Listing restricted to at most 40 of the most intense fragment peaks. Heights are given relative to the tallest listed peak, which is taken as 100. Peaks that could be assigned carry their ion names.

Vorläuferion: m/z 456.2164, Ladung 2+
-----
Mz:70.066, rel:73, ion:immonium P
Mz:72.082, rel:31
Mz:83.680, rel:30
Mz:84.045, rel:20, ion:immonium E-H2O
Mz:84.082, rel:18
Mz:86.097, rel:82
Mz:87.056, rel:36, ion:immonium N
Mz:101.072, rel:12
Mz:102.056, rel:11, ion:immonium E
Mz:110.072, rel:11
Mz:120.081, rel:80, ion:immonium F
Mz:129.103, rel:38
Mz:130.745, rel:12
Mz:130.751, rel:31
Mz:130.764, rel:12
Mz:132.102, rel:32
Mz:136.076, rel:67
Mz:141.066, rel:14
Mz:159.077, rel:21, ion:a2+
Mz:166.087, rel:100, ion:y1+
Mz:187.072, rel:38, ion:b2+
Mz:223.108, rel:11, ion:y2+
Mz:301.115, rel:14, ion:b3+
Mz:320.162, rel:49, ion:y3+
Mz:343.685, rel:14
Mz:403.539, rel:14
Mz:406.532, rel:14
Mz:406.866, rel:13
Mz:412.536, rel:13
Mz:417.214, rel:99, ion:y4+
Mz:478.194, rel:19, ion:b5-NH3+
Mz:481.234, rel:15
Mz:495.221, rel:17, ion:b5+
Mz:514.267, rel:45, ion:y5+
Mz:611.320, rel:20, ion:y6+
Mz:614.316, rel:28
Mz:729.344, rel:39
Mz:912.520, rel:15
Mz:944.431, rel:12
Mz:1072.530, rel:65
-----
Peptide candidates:
* GENPPPPGF: 99%
Modified residues: none
Molecular formula: C42H58N10O13
Monoisotopic mass: 910.4185 Da
Precursor mass error: -0.3 ppm
Intensity explained: 51%
Backbone bonds with an ion: 7 of 8
Stretches of unproven order: G1-E2

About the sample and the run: Organism of origin: Homo sapiens. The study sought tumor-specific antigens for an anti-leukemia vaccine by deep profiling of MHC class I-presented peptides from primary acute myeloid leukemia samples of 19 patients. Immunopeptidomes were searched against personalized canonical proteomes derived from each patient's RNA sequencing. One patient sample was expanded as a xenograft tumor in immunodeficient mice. Experimental condition: material: xenograft tumor from NSG mouse; clinical group: acute myeloid leukemia; extract: MHC class I peptides. Proteolytic digestion was not part of the sample preparation. Which instrument? Q Exactive HF.